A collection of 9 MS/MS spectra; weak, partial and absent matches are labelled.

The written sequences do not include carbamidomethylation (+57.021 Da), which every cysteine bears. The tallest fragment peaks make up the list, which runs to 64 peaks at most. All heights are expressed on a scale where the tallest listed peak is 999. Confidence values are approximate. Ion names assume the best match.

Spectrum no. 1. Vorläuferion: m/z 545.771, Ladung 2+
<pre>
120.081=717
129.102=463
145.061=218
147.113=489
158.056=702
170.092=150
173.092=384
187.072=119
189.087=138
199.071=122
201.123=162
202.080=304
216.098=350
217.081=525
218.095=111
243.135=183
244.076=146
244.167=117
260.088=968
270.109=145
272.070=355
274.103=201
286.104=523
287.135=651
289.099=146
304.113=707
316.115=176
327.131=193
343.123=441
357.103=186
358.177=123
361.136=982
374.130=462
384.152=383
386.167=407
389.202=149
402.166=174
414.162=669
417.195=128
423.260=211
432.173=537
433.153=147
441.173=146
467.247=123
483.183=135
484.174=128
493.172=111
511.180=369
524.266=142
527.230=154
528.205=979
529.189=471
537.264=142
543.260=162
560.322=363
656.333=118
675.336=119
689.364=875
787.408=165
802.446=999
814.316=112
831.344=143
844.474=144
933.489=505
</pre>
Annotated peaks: 147.11 = y1, 423.26 = y3, 560.32 = y4, 689.36 = y5, 802.45 = y6, 933.49 = y7, 467.25 = y7++, 158.06 = b1, 289.10 = b2, 831.34 = b6, 129.10 = y1-H2O, 272.07 = b2-NH3, 814.32 = b6-NH3, 537.26 = prec-NH3++, 543.26 = int(LEHY)
Call: (+43.01)-NMLEHYIK
Certainty: highly likely, 85%
Other candidates: none found
Formula: C48H75N13O14S
From protein: Dipeptidyl peptidase 3 (LOC113495042, A0A7E5VMK3)
Order not fixed by the main ion series: none

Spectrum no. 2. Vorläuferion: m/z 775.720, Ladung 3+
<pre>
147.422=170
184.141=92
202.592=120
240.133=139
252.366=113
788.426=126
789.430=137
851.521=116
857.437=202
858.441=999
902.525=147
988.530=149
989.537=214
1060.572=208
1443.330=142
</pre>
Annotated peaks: no ion series assigned
Call: no reliable match

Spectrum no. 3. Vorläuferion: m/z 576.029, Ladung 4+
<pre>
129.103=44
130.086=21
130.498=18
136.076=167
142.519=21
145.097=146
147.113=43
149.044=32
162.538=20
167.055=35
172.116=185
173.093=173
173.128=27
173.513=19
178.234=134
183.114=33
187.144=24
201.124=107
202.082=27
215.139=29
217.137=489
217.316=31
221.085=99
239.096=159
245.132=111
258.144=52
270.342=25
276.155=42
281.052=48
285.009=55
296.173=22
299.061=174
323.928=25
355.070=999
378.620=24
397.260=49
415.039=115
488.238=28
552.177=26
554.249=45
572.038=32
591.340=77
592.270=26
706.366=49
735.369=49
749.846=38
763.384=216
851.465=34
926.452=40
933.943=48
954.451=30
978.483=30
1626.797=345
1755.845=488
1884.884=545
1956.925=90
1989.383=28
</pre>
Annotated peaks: 147.11 = y1, 397.26 = y3, 591.34 = y5, 296.17 = y5++, 706.37 = y6, 763.38 = y7, 926.45 = y8, 1626.80 = y15, 1755.85 = y16, 1884.88 = y17, 978.48 = y18++, 245.13 = b2, 129.10 = y1-H2O, 130.09 = y1-NH3, 933.94 = y17-H2O++, 217.14 = a2, 145.10 = int(TA-CO), 173.09 = int(TA), 187.14 = int(LT-CO), 215.14 = int(LT), 136.08 = Imm-Y
Call: MLTAEESATRGDIYGN(+0.98)GHHLK
Certainty: almost certain, 99%
Other candidates: none found
Formula: C97H153N29O34S
From protein: Retinal-specific ATP-binding cassette transporter-like isoform X1 (LOC113505221, A0A7E5WS46)
Order not fixed by the main ion series: M1-L2, S7-I13, G17-H18, H19-L20

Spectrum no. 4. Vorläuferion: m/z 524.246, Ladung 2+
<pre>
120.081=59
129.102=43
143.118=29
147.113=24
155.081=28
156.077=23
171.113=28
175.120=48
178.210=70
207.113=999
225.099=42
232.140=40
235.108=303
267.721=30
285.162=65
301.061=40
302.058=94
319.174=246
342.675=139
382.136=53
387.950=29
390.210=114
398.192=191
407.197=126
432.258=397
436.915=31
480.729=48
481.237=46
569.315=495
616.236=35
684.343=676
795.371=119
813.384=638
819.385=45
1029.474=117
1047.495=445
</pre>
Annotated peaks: 175.12 = y1, 232.14 = y2, 319.17 = y3, 432.26 = y4, 569.32 = y5, 285.16 = y5++, 684.34 = y6, 342.68 = y6++, 813.38 = y7, 407.20 = y7++, 480.73 = y8++, 235.11 = b2, 616.24 = b5, 795.37 = y7-H2O, 398.19 = y7-H2O++, 207.11 = a2, 382.14 = int(EN(+0.98)H), 120.08 = Imm-F
Call: SFEN(+0.98)HLSGR
Certainty: almost certain, 99%
Other candidates: none found
Formula: C44H66N14O16
Order not fixed by the main ion series: none

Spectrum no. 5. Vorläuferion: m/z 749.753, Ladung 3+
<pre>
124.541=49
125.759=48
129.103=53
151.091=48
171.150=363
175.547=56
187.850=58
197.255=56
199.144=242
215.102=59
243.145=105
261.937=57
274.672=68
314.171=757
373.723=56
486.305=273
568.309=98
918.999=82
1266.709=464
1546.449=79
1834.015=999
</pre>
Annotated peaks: 486.31 = y4, 1266.71 = y11, 1834.02 = y16, 199.14 = b2, 314.17 = b3, 129.10 = y1-H2O, 171.15 = a2, 215.10 = int(VD), 243.15 = int(NK), 568.31 = int(PVENK)
Call: VVDVPVENKPEEVVVQPNKK isolated at M+1
Certainty: highly likely, 90%
Other candidates: none found
Formula: C100H168N26O32
From protein: Microtubule-associated protein futsch-like isoform X1 (LOC113495975, A0A7E5VRM3)
Order not fixed by the main ion series: P5-K9, P10-Q16, P17-K20

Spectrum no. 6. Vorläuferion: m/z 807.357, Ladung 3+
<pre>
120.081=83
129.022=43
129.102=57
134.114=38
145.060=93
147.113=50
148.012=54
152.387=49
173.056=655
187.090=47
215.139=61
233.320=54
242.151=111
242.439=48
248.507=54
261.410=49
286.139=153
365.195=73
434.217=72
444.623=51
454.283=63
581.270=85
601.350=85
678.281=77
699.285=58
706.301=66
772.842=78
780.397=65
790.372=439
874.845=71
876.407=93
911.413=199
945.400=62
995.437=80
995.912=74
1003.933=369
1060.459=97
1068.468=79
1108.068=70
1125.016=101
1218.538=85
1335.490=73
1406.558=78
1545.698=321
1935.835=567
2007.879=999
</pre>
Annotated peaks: 147.11 = y1, 454.28 = y4, 601.35 = y5, 876.41 = y7, 1935.84 = y16, 1003.93 = y17++, 173.06 = b1, 286.14 = b2, 772.84 = b13++, 129.10 = y1-H2O, 995.44 = y17-NH3++, 145.06 = a1, 120.08 = Imm-F
Call: (+43.01)-ELQADFEGRNPEDCDFHGIK
Certainty: about even, 40%
Other candidates: none found

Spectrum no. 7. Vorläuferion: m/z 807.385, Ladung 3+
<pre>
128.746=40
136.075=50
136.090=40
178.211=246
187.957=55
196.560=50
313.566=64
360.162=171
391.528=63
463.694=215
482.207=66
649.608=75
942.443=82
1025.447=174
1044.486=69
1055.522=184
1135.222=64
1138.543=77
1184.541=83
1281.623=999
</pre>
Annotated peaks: 1281.62 = y11, 463.69 = b8++, 1025.45 = b9, 1138.54 = b10, 136.08 = Imm-Y
Call: NPENNHGYVLPGMEQFDTTKK isolated at M+1
Certainty: about even, 60%
Other candidates: none found

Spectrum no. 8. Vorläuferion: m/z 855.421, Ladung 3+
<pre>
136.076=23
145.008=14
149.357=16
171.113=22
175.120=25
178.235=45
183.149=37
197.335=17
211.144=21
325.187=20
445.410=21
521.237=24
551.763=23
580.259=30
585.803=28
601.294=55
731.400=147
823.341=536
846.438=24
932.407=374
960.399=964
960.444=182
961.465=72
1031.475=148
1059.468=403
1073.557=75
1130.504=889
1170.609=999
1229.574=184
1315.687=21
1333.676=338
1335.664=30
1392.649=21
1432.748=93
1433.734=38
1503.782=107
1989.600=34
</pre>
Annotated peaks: 175.12 = y1, 731.40 = y6, 846.44 = y7, 1073.56 = y9, 1170.61 = y10, 585.80 = y10++, 1333.68 = y11, 1432.75 = y12, 1503.78 = y13, 580.26 = b4, 823.34 = b7, 960.40 = b8, 1059.47 = b9, 1130.50 = b10, 1229.57 = b11, 1392.65 = b12, 521.24 = b9-H2O++, 932.41 = a8, 1031.48 = a9, 171.11 = int(VA), 183.15 = int(PI-CO), 211.14 = int(PI), 325.19 = int(PIN), 136.08 = Imm-Y
Call: MRYEAGDHVAVYPINDTNLVER isolated at M+2
Certainty: almost certain, 99%
Other candidates: none found
Formula: C111H172N32O36S
From protein: NADPH--cytochrome P450 reductase (LOC113507001, A0A7E5WXT0)
Order not fixed by the main ion series: M1-E4, A5-D7, I14-N15, T17-E21

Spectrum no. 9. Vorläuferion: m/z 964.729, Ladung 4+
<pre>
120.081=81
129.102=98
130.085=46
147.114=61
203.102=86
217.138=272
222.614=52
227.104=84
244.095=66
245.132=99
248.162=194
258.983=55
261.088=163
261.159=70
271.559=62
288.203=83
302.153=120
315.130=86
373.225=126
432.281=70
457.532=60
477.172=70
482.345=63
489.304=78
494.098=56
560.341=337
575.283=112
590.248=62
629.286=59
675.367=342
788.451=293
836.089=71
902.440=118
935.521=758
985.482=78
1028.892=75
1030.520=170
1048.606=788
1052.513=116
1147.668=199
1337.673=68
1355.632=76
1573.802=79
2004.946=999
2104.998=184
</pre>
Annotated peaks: 147.11 = y1, 248.16 = y2, 432.28 = y4, 489.30 = y5, 560.34 = y6, 675.37 = y7, 788.45 = y8, 935.52 = y9, 1048.61 = y10, 1147.67 = y11, 245.13 = b2, 302.15 = b3, 902.44 = b8, 1030.52 = b9, 2004.95 = b19, 1052.51 = b20++, 129.10 = y1-H2O, 130.09 = y1-NH3, 217.14 = a2, 203.10 = int(TT), 227.10 = int(PE), 244.10 = int(DQ), 261.09 = int(ME), 261.16 = int(IF), 315.13 = int(DAGA), 120.08 = Imm-F
Call: MLGVKDEEKPESTTATTGEVMETDQVIFLDAGALTK isolated at M+1
Certainty: highly likely, 90%
Other candidates: none found
Formula: C165H272N40O61S2
From protein: Protein LLP homolog (LOC113508919, A0A7E5X3U0)
Order not fixed by the main ion series: M1-L2, V4-E8, P10-E19, M21-Q25, A33-L34

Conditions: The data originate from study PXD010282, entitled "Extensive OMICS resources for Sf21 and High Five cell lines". Species in the dataset: Spodoptera frugiperda and Trichoplusia ni. Digested with trypsin. Processing: isotope clusters collapsed and converted to charge 1; other peaks left as measured.